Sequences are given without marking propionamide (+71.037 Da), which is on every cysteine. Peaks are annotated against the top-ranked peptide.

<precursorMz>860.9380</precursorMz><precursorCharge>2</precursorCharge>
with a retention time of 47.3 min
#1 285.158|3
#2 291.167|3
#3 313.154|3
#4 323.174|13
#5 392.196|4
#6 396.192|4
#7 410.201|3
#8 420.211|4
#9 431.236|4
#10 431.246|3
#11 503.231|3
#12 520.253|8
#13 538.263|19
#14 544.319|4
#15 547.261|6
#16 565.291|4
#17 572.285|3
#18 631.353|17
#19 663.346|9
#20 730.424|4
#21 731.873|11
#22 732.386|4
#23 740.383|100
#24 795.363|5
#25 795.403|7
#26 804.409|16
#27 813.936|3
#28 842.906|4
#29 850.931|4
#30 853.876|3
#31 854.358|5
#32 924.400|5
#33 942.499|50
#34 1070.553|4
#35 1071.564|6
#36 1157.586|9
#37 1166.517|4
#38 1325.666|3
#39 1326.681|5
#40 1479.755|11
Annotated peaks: 431.236 = y3, 544.319 = y4, 631.353 = y5, 730.424 = y6, 942.499 = y8, 1070.553 = y9, 1157.586 = y10, 1325.666 = y12, 663.346 = y12^2+, 1479.755 = y14, 740.383 = y14^2+, 804.409 = y15^2+, 396.192 = b4, 731.873 = y14-NH3^2+, 795.403 = y15-H2O^2+, 547.261 = b6-NH3, 323.174 = PGPA internal, 410.201 = PGPAS internal, 538.263 = PGPASQ internal, 1326.681 = y12 isotope
Leading candidate: [+42.0106]-AQPGPASQPDVSLQQR
Confidence in the match: confident
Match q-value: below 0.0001
Order taken from the database: P3-G4, P5-A6, P9-D10, Q14-R16

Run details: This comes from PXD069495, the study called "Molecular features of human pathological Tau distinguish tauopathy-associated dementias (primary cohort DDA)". The analysed material came from Homo sapiens. Sample details: material: cerebral cortex; clinical group: chronic traumatic encephalopathy; extract: sarkosyl-insoluble fraction. Proteolysis: trypsin. Acquired on timsTOF Pro.